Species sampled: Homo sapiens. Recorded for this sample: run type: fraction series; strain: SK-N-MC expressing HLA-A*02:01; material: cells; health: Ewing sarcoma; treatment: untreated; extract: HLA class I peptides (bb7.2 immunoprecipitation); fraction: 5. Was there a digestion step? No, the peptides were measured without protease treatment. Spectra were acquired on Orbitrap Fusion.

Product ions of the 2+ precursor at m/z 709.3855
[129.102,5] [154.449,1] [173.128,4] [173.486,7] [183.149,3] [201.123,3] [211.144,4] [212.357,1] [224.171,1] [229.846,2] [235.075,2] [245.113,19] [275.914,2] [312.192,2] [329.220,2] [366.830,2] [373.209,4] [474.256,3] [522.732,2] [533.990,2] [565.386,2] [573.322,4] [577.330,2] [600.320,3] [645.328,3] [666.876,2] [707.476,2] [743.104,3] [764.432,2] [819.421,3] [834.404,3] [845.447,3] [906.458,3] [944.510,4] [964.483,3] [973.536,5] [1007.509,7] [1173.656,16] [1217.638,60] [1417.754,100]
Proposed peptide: VTPLTSM[+15.9949]VVTKPE
Confidence: near certain, 99%
Modified residues: oxidation on M7 | Chemical formula: C62H108N14O21S | Monoisotopic mass: 1416.7534 Da | Precursor error: +2.1 ppm | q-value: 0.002 | From protein: Inter-alpha-trypsin inhibitor heavy chain H3 (ITIH3, Q06033) | Protein positions: 595-607 | Species: Homo sapiens
Identified fragments: 1417.75 -> prec+, 1217.64 -> y11+, 245.11 -> y2+, 1173.66 -> b11+, 1007.51 -> y9+, 573.32 -> y5+, 173.13 -> a2+, 944.51 -> b9+, 373.21 -> y3+, 211.14 -> internal-PL, 600.32 -> y11-H2O++, 183.15 -> internal-PL-CO, 474.26 -> y4+, 819.42 -> y7+, 845.45 -> b8+, 645.33 -> internal-PLTSM[+15.9949]V, 201.12 -> b2+, 906.46 -> y8+, 312.19 -> internal-TPL, 329.22 -> internal-VTK, 235.08 -> internal-SM[+15.9949]